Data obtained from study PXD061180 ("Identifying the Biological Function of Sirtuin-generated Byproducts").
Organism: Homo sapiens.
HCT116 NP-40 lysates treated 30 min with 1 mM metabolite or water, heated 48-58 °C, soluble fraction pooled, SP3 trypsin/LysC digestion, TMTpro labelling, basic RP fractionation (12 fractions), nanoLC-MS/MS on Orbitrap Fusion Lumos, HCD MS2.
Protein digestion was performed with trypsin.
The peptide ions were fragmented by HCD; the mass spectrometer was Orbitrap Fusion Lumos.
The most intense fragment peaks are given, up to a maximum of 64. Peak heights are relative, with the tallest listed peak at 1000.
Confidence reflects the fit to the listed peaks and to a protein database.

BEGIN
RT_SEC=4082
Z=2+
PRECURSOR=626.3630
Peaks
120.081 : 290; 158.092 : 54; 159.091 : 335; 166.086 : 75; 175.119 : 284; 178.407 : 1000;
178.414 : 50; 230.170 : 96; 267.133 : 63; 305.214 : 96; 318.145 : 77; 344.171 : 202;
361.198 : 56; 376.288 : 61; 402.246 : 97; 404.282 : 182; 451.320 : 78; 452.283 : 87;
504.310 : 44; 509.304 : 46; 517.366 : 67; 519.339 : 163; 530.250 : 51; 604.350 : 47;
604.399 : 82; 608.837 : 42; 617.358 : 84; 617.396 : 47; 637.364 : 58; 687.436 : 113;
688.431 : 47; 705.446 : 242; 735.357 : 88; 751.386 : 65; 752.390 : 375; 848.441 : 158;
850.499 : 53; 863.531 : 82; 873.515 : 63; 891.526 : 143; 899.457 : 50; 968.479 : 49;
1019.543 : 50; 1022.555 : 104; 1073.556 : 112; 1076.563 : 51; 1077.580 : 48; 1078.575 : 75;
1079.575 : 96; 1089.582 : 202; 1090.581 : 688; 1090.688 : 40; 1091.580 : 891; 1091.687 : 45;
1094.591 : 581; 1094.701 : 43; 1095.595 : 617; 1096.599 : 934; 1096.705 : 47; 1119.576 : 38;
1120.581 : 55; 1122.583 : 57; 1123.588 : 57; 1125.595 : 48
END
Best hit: [+304.2071]-VLSTWWR
Estimated confidence: secure
Other contenders: none
Modified residues: a TMTpro tag on the N-terminus
Calculated monoisotopic mass: 1250.7096 Da
Protein match: Rho GTPase-activating protein 32 (ARHGAP32, A7KAX9)
Species: Homo sapiens
Observed mass: 1250.711 Da
Order not shown by the fragments: none
Identified fragments: y1 at 175.119, y2 at 361.198, y5 at 735.357, y6 at 848.441, b1 at 404.282, b2 at 517.366, b3 at 604.399, b4 at 705.446, b5 at 891.526, y1-NH3 at 158.092, y2-NH3 at 344.171, y3-NH3 at 530.250, b4-H2O at 687.436, b5-H2O at 873.515, a1 at 376.288, a5 at 863.531, precursor-H2O^2 at 617.358, imm. W at 159.091, whole tag at 305.214